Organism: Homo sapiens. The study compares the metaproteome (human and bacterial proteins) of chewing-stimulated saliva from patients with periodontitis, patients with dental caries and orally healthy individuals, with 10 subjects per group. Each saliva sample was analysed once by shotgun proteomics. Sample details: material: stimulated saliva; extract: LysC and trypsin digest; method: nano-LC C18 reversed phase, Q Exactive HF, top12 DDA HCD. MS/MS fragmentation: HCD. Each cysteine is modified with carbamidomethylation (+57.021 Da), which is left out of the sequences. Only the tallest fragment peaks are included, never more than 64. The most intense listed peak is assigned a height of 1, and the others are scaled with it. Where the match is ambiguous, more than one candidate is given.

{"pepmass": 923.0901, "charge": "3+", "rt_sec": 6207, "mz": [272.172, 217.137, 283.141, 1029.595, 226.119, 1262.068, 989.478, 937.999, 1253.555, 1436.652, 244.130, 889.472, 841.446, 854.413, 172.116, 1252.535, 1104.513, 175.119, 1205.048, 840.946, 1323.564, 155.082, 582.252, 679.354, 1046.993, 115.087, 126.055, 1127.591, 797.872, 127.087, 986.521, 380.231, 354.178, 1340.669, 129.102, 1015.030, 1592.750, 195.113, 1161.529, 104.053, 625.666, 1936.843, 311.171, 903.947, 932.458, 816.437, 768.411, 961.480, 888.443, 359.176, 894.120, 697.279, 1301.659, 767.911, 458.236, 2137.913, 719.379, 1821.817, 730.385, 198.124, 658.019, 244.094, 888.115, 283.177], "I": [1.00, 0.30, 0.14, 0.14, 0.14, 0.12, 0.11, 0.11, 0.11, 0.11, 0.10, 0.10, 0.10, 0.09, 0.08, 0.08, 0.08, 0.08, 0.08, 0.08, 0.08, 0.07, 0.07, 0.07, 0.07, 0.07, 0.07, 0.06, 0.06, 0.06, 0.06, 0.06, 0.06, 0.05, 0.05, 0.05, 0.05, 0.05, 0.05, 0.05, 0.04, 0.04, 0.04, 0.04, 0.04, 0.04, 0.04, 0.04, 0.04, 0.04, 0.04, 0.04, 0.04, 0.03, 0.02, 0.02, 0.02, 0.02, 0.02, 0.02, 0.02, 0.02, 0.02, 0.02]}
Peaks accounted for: 175.119 y1, 272.172 y2, 797.872 y15^2, 854.413 y16^2, 903.947 y17^2, 932.458 y18^2, 989.478 y19^2, 1046.993 y20^2, 1104.513 y21^2, 1161.529 y22^2, 1205.048 y23^2, 1262.068 y24^2, 359.176 b3, 1253.555 y24-NH3^2, 217.137 a2, 104.053 imm M
Candidates, best first:
  MINSNDDNGVLAGNWSGTYTGGRDPR, probability 90%
PTMs: none; Formula: C114H175N37O42S; Precursor error: +2.5 ppm; Explained intensity: 45%; Backbone bonds with an ion: 12 of 25; Source protein: Protein-glutamine gamma-glutamyltransferase E (TGM3, Q08188); Residues: 223-248; Organism: Homo sapiens; Neutral mass: 2766.248 Da